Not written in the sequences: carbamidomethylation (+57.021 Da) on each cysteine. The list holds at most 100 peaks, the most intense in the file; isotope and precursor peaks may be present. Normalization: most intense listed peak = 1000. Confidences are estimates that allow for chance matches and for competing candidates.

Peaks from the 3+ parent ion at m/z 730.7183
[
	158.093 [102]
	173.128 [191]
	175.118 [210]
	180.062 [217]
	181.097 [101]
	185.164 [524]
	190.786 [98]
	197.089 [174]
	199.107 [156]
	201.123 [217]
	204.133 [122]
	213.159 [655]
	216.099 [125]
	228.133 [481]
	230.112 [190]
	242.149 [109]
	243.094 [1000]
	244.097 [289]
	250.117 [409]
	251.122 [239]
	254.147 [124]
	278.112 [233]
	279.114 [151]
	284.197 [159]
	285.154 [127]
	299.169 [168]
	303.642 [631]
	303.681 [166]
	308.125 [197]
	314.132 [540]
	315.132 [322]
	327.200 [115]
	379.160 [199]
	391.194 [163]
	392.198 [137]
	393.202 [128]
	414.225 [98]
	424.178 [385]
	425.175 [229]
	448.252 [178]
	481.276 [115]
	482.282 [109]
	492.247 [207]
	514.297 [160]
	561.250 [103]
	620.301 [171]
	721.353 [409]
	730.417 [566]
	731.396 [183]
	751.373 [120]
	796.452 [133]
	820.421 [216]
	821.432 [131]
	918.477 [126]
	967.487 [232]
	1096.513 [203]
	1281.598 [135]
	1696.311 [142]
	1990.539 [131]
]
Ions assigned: nothing assigned
Ranking: no reliable match
Measured neutral mass: 2189.133 Da

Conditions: Organisms in this study: Caenorhabditis elegans and Homo sapiens. Peptides were generated by digestion with trypsin. Which instrument and fragmentation? Q Exactive HF and HCD.